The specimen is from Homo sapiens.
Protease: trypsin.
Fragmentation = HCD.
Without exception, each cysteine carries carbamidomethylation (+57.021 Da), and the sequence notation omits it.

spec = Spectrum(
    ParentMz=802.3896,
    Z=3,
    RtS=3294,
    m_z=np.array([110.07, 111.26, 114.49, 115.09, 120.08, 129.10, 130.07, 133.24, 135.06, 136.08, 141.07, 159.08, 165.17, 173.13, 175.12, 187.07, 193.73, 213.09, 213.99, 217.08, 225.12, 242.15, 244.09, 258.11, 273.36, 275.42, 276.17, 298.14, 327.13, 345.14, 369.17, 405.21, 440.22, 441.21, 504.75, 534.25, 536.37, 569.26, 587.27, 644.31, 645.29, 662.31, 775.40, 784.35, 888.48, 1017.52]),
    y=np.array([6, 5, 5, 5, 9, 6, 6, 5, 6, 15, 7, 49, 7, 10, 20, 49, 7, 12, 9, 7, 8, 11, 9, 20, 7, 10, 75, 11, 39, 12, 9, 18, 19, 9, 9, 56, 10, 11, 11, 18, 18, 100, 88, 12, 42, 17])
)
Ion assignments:
175.12	y1+ +R
276.17	y2+ +T
405.21	y3+ +E
534.25	y4+ +E
662.31	y5+ +Q
775.40	y6+ +L
888.48	y7+ +L
1017.52	y8+ +E
187.07	b2+ +DA
258.11	b3+ +A
345.14	b4+ +S
587.27	b6+ +LE
644.31	y5-H2O+
327.13	b4-H2O+
440.22	b5-H2O+
569.26	b6-H2O+
784.35	b8-H2O+
159.08	a2+
217.08	ES internal
242.15	QL internal
244.09	QD internal
Peptide call: DAASLESQLQDTQELLQEETR via the M+1 peak - fairly confident
Modified residues: none
Chemical formula: C98H162N28O42
Matched intensity: 76%
Bond coverage: 12 of 20
Taxon: Homo sapiens
Observed mass: 2404.147 Da (M+1 peak)
Residues the ladder does not order: D1-A2, L5-E6, S7-Q13